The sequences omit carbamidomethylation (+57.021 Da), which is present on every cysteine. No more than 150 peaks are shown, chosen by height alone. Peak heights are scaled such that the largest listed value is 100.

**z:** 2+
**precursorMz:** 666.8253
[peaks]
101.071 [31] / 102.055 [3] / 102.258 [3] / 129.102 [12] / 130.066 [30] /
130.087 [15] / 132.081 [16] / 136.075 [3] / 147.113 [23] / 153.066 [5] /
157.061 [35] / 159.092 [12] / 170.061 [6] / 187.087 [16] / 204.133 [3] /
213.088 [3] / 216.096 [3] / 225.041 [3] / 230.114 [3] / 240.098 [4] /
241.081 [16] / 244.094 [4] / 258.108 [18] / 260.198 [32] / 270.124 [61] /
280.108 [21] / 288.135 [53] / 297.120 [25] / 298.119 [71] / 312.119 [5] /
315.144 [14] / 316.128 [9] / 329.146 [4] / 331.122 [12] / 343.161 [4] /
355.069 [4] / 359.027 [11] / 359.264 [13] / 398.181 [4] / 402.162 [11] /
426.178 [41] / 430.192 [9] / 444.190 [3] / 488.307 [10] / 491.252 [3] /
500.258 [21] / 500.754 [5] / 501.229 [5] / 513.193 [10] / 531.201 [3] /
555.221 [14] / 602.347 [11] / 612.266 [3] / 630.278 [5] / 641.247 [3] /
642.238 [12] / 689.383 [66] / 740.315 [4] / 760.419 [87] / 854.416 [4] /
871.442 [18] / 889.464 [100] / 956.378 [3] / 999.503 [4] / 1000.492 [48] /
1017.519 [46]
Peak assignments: 101.071: immonium Q | 102.055: a_1+ | 129.102: y_1-H2O+ | 130.087: y_1-NH3+ | 147.113: y_1+ | 159.092: immonium W | 216.096: internal-NE-CO | 230.114: internal-QE-CO | 240.098: internal-QE-H2O | 244.094: internal-NE | 258.108: internal-QE | 260.198: y_2+ | 288.135: a_2+ | 298.119: b_2-H2O+ | 315.144: internal-WQ | 316.128: b_2+ | 329.146: internal-QEA | 331.122: internal-SNE | 343.161: internal-NEV | 359.264: y_3+ | 402.162: internal-EASN | 426.178: b_3-H2O+ | 430.192: internal-SNEV | 444.190: b_3+ | 488.307: y_4+ | 500.258: y_9-H2O++ | 500.754: y_9-NH3++ | 555.221: b_4-H2O+ | 602.347: y_5+ | 689.383: y_6+ | 760.419: y_7+ | 871.442: y_8-H2O+ | 889.464: y_8+ | 956.378: b_8-H2O+ | 999.503: y_9-H2O+ | 1000.492: y_9-NH3+ | 1017.519: y_9+
Potential peptides: {"EWQEASNEVLK": 0.99}
Chemical formula: C58H89N15O21; Calculated mass: 1331.6357 Da; Backbone bonds with an ion: 9 of 10

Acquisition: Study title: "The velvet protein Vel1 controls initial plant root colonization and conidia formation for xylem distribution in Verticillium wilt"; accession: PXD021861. Sample origin: Verticillium dahliae JR2. Recorded for this sample: strain: JR2; material: mycelium; medium: potato dextrose medium; time: 72 h growth; extract: GFP-Trap affinity pull-down. The peptides come from proteins digested with trypsin. For these measurements the instrument was Q Exactive HF. Charge deconvolution was applied to those fragments whose charge was readable.